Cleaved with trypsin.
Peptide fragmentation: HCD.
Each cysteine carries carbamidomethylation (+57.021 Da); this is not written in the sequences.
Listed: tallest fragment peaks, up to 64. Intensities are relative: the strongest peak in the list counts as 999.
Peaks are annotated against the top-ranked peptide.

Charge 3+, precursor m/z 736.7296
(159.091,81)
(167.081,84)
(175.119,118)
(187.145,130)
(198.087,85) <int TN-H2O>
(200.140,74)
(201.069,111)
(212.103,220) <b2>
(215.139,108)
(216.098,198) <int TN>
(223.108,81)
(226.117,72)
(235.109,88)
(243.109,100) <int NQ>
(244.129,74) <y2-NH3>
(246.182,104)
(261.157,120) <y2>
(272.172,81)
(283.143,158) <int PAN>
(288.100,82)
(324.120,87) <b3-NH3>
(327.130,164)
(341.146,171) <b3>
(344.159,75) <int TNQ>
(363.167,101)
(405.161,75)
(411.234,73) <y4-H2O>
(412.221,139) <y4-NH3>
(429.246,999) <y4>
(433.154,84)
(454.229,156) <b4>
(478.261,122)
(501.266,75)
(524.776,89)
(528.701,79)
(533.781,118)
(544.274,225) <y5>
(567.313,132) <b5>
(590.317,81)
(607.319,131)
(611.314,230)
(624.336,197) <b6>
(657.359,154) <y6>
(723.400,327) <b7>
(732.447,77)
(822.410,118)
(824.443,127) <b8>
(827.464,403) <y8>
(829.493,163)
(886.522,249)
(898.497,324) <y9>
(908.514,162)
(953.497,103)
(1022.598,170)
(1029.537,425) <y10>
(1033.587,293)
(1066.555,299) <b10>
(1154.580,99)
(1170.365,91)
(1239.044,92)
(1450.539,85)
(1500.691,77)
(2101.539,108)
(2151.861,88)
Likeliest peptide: NPEILGVTNQLMAGLLDPANK
Estimated probability: 99%
Mods: none
Error: +2.2 ppm
Share of listed intensity explained: 54%
Measured neutral mass: 2207.167 Da
Residues the ladder does not order: N1-P2, N9-Q10, G14-L15, P18-A19, N20-K21